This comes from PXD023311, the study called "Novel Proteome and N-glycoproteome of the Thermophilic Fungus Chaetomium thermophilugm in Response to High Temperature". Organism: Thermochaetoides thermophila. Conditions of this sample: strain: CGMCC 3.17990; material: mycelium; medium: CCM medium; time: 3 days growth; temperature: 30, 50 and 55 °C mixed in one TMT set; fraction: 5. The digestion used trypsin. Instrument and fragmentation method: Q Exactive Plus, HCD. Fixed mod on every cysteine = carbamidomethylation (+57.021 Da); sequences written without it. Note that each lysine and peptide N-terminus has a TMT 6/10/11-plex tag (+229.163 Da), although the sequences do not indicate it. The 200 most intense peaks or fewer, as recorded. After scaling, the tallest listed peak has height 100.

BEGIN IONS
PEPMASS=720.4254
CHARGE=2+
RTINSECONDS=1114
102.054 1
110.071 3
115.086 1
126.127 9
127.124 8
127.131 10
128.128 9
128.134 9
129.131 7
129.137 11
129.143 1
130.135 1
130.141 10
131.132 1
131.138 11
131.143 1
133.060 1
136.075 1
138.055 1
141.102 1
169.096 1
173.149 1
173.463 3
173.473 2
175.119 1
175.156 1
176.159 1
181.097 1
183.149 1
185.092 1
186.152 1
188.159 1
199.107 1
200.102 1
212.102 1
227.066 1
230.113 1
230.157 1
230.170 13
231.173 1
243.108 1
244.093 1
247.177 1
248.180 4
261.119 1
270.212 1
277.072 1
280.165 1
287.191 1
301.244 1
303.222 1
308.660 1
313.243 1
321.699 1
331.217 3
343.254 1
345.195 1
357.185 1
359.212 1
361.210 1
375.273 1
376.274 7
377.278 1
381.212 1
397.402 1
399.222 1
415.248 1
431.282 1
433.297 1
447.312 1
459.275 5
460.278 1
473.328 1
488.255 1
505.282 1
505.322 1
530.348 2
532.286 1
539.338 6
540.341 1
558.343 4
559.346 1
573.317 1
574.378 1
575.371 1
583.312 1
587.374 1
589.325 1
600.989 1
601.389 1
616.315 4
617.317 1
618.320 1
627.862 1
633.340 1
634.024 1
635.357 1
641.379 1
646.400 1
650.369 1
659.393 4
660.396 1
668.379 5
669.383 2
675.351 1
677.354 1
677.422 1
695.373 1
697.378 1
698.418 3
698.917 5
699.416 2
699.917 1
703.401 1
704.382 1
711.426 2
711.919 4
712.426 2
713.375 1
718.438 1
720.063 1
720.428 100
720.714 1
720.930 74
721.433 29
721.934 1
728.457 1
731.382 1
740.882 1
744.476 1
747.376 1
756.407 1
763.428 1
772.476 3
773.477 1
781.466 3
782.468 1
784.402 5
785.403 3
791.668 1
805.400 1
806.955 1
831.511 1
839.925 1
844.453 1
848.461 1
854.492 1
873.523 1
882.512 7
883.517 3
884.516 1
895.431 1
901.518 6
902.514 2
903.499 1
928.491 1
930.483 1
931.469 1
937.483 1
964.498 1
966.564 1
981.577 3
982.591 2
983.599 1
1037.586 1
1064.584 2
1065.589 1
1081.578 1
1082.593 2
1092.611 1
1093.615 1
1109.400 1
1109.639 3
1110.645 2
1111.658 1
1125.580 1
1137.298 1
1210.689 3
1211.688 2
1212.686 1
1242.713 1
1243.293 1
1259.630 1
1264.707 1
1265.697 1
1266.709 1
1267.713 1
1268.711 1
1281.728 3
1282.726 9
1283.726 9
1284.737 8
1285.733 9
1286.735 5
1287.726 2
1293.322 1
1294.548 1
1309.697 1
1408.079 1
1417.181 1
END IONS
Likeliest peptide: TQVTIEYK
Probability: 99%
Not ruled out: none in contention
Monoisotopic mass: 1438.8437 Da
From protein: S-adenosylmethionine synthase (CTHT_0009260, G0S098)
Taxon: Chaetomium thermophilum
Marked peaks:
prec 2+ 720.428
prec 2+ M+1 720.930
prec 2+ M+2 721.433
intact tag 230.170
reporter ion 131.138
reporter ion 129.137
reporter ion 130.141
reporter ion 127.131
reporter ion 126.127
reporter ion 128.134
reporter ion 128.128
reporter ion 127.124
reporter ion 129.131
y1 376.274
y5 882.512
b6 901.518
y2 539.338
y3 668.379
b2 459.275
prec-NH3 2+ 711.919
b3 558.343
b4 659.393
y5 M+1 883.517
b1 331.217
y4 781.466
b5 772.476
y6 981.577
y7 1109.639
prec-H2O 2+ 711.426
b7 1064.584
a3 530.348
b6 M+1 902.514
prec-NH3 2+ M+1 712.426
y7 M+1 1110.645
y3 M+1 669.383
y4 M+1 782.468
b5 M+1 773.477
a1 303.222
b4 M+1 660.396
intact tag M+1 231.173
y1 M+1 377.278
y2 M+1 540.341
b4-H2O 641.379
b2 M+1 460.278
a2 431.282
a5 744.476
b3 M+1 559.346
b7 M+1 1065.589
a6 873.523
prec 2+ M+3 721.934
y3-H2O 650.369
reporter ion 130.135
immonium Y 136.075
y5 M+2 884.516
y7-NH3 M+1 1093.615
y7-NH3 1092.611
immonium E 102.054
y7 M+2 1111.658
reporter ion 131.143
reporter ion 129.143
reporter ion 131.132